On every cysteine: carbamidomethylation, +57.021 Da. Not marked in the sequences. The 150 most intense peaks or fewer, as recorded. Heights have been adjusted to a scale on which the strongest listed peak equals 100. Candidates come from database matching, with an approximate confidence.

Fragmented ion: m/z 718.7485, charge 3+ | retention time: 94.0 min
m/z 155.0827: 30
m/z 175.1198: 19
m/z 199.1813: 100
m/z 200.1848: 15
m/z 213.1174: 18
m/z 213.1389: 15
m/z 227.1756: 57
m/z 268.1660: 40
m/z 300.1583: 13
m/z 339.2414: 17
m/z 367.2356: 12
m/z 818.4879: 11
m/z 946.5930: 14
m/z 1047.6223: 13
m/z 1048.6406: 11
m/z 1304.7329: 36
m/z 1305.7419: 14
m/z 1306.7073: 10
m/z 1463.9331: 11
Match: LLADAPGLVEQTKFNVVLAR 90%
Mods: none
Share of listed intensity explained: 82%
Bond coverage: 6 of 19
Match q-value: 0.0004
Order not fixed by the main ion series: A3-V9, E10-Q11, F14-A19
Fragment annotation:
mz,ion
155.08,int PG
175.12,y(1)
199.18,a(2)
200.18,a(2) iso1
227.18,b(2)
268.17,int PGL
300.16,int LAD
367.24,int PGLV
818.49,y(7)
946.59,y(8)
1047.62,y(9)
1304.73,y(11)
1305.74,y(11) iso1

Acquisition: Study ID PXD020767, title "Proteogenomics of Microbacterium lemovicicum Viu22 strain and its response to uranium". The origin of the sample is Microbacterium sp. LEw-1055. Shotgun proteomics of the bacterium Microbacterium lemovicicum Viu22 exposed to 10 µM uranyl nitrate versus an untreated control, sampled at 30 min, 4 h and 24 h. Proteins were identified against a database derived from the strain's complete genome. Sample details: strain: Viu22. Digestion: trypsin. Tandem mass spectra were obtained on Q Exactive HF.